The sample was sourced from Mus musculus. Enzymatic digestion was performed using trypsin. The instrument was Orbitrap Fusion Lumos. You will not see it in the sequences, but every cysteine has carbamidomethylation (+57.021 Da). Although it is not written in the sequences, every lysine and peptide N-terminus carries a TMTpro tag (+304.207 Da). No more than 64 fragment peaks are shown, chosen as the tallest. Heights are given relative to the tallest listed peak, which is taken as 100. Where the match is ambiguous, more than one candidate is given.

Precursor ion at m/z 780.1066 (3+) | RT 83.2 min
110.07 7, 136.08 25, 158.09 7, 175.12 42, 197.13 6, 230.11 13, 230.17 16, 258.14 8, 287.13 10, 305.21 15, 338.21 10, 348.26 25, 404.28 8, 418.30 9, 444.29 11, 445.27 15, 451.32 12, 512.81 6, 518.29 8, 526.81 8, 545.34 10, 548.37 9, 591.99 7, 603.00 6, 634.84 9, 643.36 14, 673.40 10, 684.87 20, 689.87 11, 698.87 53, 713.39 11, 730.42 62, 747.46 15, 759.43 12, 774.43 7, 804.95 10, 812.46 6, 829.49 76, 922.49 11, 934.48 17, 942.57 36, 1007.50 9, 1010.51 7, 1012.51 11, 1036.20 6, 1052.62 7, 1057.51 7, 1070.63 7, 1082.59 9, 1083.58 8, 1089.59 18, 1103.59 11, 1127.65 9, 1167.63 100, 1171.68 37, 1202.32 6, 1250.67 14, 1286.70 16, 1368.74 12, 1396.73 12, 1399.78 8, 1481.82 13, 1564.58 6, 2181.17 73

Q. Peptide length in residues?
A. It has 18 residues.

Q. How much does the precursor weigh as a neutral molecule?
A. The expression (m/z − 1.00728) × 3 evaluates to 2337.298 Da.

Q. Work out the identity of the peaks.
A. 136.08: imm(Y), 158.09: y1-NH3, 175.12: y1, 230.11: internal-TQ, 258.14: internal-TGV, 287.13: internal-GQT, 305.21: whole tag, 338.21: b3++, 404.28: b1, 444.29: y4, 518.29: b6-NH3++, 526.81: b6++, 545.34: y5, 634.84: b8++, 673.40: y6, 689.87: b9-H2O++, 698.87: b9++, 713.39: y7-NH3, 730.42: y7, 759.43: b4-NH3, 774.43: parent-NH3+++, 804.95: b11++, 812.46: y8-NH3, 829.49: y8, 922.49: b5-NH3, 942.57: y9, 1070.63: y10, 1082.59: b17++, 1167.63: b7, 1171.68: y11, 1250.67: b8-H2O, 1286.70: y12, 1368.74: a9, 1396.73: b9, 1399.78: y13

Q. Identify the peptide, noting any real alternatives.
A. VRDTYLDTQIVGQTGVIR
Confidence: 0.99

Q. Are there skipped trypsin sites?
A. 1 missed, following R2.

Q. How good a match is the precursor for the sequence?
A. +0.1 ppm, based on a calculated m/z of 780.1065.

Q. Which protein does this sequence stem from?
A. Transcription elongation factor SPT5 (Supt5h, O55201), residues 982 to 999.